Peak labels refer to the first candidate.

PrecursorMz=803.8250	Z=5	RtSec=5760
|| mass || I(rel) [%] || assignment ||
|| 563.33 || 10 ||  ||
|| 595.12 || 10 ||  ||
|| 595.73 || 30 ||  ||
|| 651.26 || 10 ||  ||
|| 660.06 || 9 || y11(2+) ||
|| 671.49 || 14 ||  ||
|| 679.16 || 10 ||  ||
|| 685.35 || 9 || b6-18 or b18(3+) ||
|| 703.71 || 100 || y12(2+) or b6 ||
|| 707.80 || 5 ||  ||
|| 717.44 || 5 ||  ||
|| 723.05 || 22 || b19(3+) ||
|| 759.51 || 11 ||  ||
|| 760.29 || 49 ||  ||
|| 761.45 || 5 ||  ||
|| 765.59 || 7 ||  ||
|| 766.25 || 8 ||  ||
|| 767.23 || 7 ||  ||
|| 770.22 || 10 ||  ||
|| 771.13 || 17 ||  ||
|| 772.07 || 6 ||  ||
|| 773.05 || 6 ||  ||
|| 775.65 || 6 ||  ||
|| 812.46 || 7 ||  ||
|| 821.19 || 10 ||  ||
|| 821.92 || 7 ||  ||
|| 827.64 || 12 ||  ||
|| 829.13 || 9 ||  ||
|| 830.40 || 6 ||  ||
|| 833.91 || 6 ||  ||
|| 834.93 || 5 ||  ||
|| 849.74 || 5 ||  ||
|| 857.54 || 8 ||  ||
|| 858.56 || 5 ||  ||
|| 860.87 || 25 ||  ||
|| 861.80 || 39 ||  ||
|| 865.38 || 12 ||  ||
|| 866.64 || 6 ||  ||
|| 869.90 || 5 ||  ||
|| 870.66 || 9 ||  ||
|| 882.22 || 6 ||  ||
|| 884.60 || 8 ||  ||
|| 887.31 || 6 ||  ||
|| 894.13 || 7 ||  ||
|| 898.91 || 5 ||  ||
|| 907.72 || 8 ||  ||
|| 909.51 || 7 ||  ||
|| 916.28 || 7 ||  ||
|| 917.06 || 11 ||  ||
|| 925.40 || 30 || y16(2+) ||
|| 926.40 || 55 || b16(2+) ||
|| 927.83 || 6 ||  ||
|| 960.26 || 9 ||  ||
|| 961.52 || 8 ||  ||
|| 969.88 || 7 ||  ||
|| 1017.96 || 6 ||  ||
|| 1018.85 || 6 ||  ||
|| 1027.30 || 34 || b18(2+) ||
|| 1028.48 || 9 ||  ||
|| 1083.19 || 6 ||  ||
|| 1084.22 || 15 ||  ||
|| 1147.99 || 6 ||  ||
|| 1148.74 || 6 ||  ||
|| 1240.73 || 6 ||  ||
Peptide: DFAKKLEAKSQLESYISNIETTISEPNVMM[+15.9949]KLKRG
Confidence in the match: about even
Next best: DFAKKLEAKSQLESYISNIETTISEPNVM[+15.9949]MKLKRG, about even
The fragments leave the site open.
Neutral mass: 4014.089 Da

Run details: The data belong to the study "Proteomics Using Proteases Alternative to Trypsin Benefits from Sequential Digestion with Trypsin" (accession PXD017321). Species of origin: Schizosaccharomyces pombe OY26. The study compares proteases alternative to trypsin (elastase, AspN, GluC, chymotrypsin, proteinase K), alone or in sequential digestion with trypsin, for protein identification and sequence coverage in fission yeast whole cell lysates. The runs deposited here are replicate digests of one lysate with AspN or GluC. Sample conditions: strain: oy26; material: whole cell lysate; extract: in-gel digest with AspN. The digesting enzyme was Asp-N. Note that the data were acquired on LTQ Orbitrap Elite with CID fragmentation. Low-resolution MS/MS; allow 0.5 m/z on fragment masses.